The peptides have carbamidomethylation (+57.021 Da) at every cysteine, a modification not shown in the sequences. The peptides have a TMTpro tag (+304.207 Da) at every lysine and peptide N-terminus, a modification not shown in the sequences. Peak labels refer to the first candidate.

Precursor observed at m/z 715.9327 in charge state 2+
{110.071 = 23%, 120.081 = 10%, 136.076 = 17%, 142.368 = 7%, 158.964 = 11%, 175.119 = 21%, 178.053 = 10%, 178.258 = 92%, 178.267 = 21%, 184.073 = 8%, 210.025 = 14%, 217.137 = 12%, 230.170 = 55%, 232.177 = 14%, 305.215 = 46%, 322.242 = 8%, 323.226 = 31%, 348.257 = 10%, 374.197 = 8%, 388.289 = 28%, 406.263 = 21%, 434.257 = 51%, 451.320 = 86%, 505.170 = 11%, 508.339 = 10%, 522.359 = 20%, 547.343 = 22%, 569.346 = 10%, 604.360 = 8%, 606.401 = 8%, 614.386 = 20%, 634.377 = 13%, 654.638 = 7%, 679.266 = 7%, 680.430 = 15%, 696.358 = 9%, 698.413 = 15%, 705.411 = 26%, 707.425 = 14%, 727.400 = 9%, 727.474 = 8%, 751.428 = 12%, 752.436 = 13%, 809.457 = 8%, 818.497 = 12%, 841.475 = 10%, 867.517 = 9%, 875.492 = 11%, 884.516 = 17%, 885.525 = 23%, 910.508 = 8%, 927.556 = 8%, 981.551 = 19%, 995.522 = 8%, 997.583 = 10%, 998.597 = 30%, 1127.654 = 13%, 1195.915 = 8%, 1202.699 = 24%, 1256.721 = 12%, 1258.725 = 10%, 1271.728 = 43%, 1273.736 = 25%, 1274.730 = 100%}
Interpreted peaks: 120.08 -> immonium F, 305.22 -> tag ion, 406.26 -> a1, 434.26 -> b1, 451.32 -> y1, 522.36 -> y2, 547.34 -> b2, 604.36 -> b3, 680.43 -> y4, 707.43 -> precursor-NH3²⁺, 751.43 -> b4, 884.52 -> y6, 997.58 -> y7
Peptide: ELGFGTAK, probability 98%
Formula: C53[13C]14H109N11[15N]4O18
Intensity explained: 26%
Protein's organism: Mus musculus
Neutral mass: 1429.851 Da

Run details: Organism: Mus musculus. Sample conditions: material: heart. Digestion protease: trypsin. Acquired on Orbitrap Fusion Lumos with HCD.